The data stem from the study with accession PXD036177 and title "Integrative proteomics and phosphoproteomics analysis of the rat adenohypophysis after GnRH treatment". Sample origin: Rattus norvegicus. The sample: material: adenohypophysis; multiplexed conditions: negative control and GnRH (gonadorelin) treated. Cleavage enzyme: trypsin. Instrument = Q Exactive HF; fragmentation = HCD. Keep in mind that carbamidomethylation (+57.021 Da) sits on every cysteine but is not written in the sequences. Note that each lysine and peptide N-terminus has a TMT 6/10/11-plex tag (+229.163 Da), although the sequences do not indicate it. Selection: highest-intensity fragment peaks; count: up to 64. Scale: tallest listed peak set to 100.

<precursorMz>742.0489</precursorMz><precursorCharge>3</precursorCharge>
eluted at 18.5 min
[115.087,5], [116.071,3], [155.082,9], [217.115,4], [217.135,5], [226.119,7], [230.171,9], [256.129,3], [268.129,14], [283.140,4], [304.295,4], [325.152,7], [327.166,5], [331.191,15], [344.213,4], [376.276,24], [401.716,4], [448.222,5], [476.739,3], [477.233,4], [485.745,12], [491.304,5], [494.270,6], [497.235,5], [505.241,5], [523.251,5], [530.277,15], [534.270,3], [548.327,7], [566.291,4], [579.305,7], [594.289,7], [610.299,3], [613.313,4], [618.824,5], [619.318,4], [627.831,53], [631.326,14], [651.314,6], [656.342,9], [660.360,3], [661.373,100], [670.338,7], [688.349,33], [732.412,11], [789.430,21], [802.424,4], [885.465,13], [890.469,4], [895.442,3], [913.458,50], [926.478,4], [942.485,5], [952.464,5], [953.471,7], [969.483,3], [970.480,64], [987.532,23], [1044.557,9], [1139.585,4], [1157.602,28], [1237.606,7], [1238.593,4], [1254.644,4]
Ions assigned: internal-GP 155.082; internal-PQ 226.119; tag ion 230.171; internal-TGP 256.129; internal-GPP(ox) 268.129; internal-GPQ 283.140; internal-GPP(ox)G 325.152; internal-PTGA 327.166; y4++ 331.191; b1 344.213; y1 376.276; y2 491.304; y8++ 494.270; internal-P(ox)GPTGA 497.235; internal-PP(ox)GPTG 523.251; b3 530.277; y3 548.327; y10++ 579.305; b4-H2O 613.313; y11-H2O++ 618.824; y11-NH3++ 619.318; y11++ 627.831; b4 631.326; y12++ 656.342; y4 661.373; b5-H2O 670.338; b5 688.349; y5 732.412; y6 789.430; a7 885.465; b7-H2O 895.442; b7 913.458; a8 942.485; b8-H2O 952.464; b8 970.480; y8 987.532; y9 1044.557; y10-H2O 1139.585; y10 1157.602; b11 1237.606; y11 1254.644
First choice: NGETGPQGPP(ox)GPTGAP(ox)GDK 90%
Modifications: oxidation on P10 and oxidation on P16; Formula: C88[13C]8H152N24[15N]2O34; Theoretical neutral mass: 2223.1173 Da; Precursor error: +3.4 ppm; Taxon: Rattus norvegicus; Order taken from the database: G2-E3, P6-Q7, P12-T13